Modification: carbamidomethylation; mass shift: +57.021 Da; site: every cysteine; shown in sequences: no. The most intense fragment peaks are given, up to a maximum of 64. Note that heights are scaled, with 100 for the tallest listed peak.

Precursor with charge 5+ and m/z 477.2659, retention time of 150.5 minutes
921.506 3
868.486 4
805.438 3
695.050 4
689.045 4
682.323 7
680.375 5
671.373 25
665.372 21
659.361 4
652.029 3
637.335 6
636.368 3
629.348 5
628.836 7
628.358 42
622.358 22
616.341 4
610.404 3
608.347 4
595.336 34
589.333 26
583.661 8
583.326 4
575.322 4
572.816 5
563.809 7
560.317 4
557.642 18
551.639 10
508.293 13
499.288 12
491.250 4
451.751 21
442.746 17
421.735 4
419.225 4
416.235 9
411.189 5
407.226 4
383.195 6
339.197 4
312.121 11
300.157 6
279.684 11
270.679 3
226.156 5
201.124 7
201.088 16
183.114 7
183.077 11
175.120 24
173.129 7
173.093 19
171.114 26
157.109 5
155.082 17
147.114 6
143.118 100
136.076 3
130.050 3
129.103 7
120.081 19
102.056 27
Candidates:
  GLEAEVLRLQEELAASDRARR	almost certain
Elemental formula: C99H172N34O34
Calculated mass: 2381.2775 Da
Error: +6.5 ppm
Bonds covered: 14 of 20
Source protein: Myosin-14 (MYH14, Q7Z406)
Residues: 1701-1721
Species: Homo sapiens
Neutral mass: 2381.293 Da
Annotated peaks: 102.06: E immonium, 143.12: a2, 157.11: y1-H2O, 171.11: b2, 173.09: int EA-CO, 175.12: y1, 183.08: int EA-H2O, 201.09: int EA, 279.68: y4++, 300.16: b3, 339.20: y9+++, 407.23: y7-H2O++, 416.24: y7++, 442.75: y8-H2O++, 451.75: y8++, 499.29: y9-H2O++, 508.29: y9++, 557.64: y14+++, 563.81: y10-H2O++, 572.82: y10++, 595.34: y15+++, 628.36: y16+++, 637.34: y11++, 671.37: y17+++, 695.05: y18+++, 868.49: b8

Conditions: The biological source of the sample is Homo sapiens. The sample: method: Q Exactive, LC-MS/MS. The enzyme used for digestion was trypsin. The spectra were recorded with HCD fragmentation.